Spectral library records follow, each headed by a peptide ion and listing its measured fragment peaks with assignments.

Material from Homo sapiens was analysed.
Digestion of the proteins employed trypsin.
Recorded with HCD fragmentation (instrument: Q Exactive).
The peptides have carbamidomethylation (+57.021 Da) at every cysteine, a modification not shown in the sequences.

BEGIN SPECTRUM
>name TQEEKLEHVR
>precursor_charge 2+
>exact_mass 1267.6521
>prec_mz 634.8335
m/z,Intensity [%],assignment
119.08,39,
129.10,23,
175.12,26,y1
195.08,14,
212.10,7,b2-H2O
230.11,55,b2
240.13,5,
258.11,6,int QE
274.19,10,y2
341.15,5,b3-H2O
359.16,19,b3
386.11,6,
391.24,6,y6²⁺
411.25,25,y3
446.75,5,y7-H2O²⁺
488.20,7,b4
511.27,18,y8-H2O²⁺
514.17,9,
520.28,13,y8²⁺
532.18,6,
540.29,39,y4
570.31,8,
575.30,11,y9-H2O²⁺
575.80,22,y9-NH3²⁺
584.31,9,y9²⁺
589.79,6,
595.30,7,
603.33,5,
608.31,16,
612.82,6,
625.83,14,prec-H2O²⁺
626.32,20,prec-NH3²⁺
653.37,47,y5
729.38,7,b6
781.47,43,y6
858.42,6,b7
910.51,50,y7
1021.54,7,y8-H2O
1039.55,100,y8
1094.55,7,b9
END SPECTRUM
Assignment confidence: 99%

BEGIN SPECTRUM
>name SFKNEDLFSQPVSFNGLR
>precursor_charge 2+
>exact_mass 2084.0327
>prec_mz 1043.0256
m/z,Intensity [%],assignment
129.10,58,
175.12,10,y1
207.11,9,a2
345.22,5,y3
359.12,4,int NED
363.20,4,b3
459.27,7,y4
460.22,4,b4-NH3
472.20,4,int NEDL
477.25,12,b4
487.22,5,int KNED
600.30,5,
606.29,11,b5
606.34,8,y5
693.37,24,y6
721.31,13,b6
747.37,6,
792.44,4,y7
817.37,4,b7-NH3
834.40,10,b7
872.46,5,y8-NH3
889.49,100,y8
925.97,13,y16²⁺
962.46,4,
964.45,4,b8-NH3
981.46,8,b8
1000.52,6,y9-NH3
1017.55,20,y9
1034.02,4,prec-H2O²⁺
1034.51,12,prec-NH3²⁺
1068.50,4,b9
1087.56,4,y10-NH3
1104.58,63,y10
1179.53,5,b10-NH3
1196.56,7,b10
1251.65,49,y11
1364.73,27,y12
1479.76,22,y13
1608.80,13,y14
1722.84,21,y15
END SPECTRUM
Assignment confidence: 99%

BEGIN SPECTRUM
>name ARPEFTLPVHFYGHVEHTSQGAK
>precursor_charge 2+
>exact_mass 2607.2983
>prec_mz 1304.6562
m/z,Intensity [%],assignment
144.95,25,
144.96,25,
145.01,34,
303.88,7,
454.24,12,b4
490.26,18,y5
591.31,22,y6
728.37,22,y7
815.44,33,b7
857.41,17,y8
940.98,7,b16²⁺
946.92,7,
947.43,11,
956.48,13,y9
1009.51,11,b17²⁺
1011.56,17,b9
1093.54,12,y10
1148.62,17,b10
1150.57,21,y11
1158.56,12,b20-H2O²⁺
1167.57,28,b20²⁺
1196.08,25,b21²⁺
1217.61,6,
1218.11,12,
1231.60,38,b22²⁺
1240.59,44,
1241.11,41,
1282.64,15,
1286.61,21,
1287.14,14,
1295.66,100,prec-H2O²⁺
1313.62,15,y12
1458.75,14,b12
1460.68,12,y13
1597.75,13,y14
1652.83,13,b14
1751.90,16,b15
1793.87,19,y16
1880.94,25,b16
2018.01,7,b17
END SPECTRUM
Assignment confidence: 99%

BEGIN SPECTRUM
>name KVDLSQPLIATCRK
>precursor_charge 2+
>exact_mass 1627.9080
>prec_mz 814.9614
m/z,Intensity [%],assignment
106.50,3,
129.10,23,y1-H2O
183.15,3,
228.17,3,b2
229.12,3,int DL
325.19,4,b3-H2O
343.20,12,b3
428.29,9,a4
456.28,7,b4
543.31,5,b5
560.34,4,
564.29,7,y4
635.33,20,y5
643.38,4,a6
643.86,4,y11²⁺
653.36,5,b6-H2O
654.34,5,b6-NH3
671.37,17,b6
701.38,10,y12²⁺
741.91,5,b13²⁺
748.41,7,y6
750.91,26,y13²⁺
769.45,3,
805.95,11,prec-H2O²⁺
806.45,19,prec-NH3²⁺
830.45,10,
861.50,5,y7
881.51,3,b8
941.52,5,y8-NH3
958.55,100,y8
994.59,6,b9
1045.54,4,
1069.58,3,y9-NH3
1086.61,21,y9
1156.61,3,y10-NH3
1173.64,35,y10
1273.66,3,
1286.72,16,y11
1401.75,22,y12
1500.82,6,y13
END SPECTRUM
Assignment confidence: 99%

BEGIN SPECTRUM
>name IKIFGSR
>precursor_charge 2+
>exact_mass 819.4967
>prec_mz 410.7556
m/z,Intensity [%],assignment
110.07,3,
115.09,3,
120.08,13,Imm-F
129.10,100,
130.09,5,
136.08,2,
147.11,5,
158.09,2,y1-NH3
159.11,2,
173.13,9,
175.12,8,y1
183.15,8,
185.09,2,
197.16,4,
201.12,3,
208.01,1,
211.14,4,
225.16,2,b2-NH3
242.19,10,b2
270.18,6,
280.17,7,
298.18,5,
302.15,4,y3-NH3
319.17,6,y3
345.70,4,y6-NH3²⁺
354.21,14,y6²⁺
355.27,5,b3
436.20,2,
436.70,2,
449.21,3,y4-NH3
453.15,2,
466.24,38,y4
484.71,3,
493.22,1,
561.31,2,y5-H2O
562.30,3,y5-NH3
579.32,90,y5
633.32,2,
707.42,13,y6
801.46,3,
END SPECTRUM
Assignment confidence: 98%

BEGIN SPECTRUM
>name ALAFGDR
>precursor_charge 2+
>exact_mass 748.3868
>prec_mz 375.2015
m/z,Intensity [%],assignment
102.05,2,
110.07,6,
112.09,1,Imm-R-NH3
116.07,2,
120.08,12,Imm-F
129.10,17,
130.09,2,
136.08,14,
143.12,2,
147.11,5,
156.08,2,
157.13,73,a2
158.09,6,y1-NH3
171.15,2,
175.12,25,y1
185.13,34,b2
186.12,3,
191.12,7,int AF-CO
197.09,2,
208.13,2,
219.11,3,int AF
235.14,2,
247.62,2,y4²⁺
256.17,4,b3
273.12,2,y2-NH3
330.14,7,y3-NH3
347.17,16,y3
352.70,2,
477.21,4,y4-NH3
494.24,37,y4
530.24,2,
547.26,2,y5-H2O
548.24,4,y5-NH3
565.27,100,y5
573.31,2,
636.34,2,
678.36,3,y6
686.39,2,
END SPECTRUM
Assignment confidence: 99%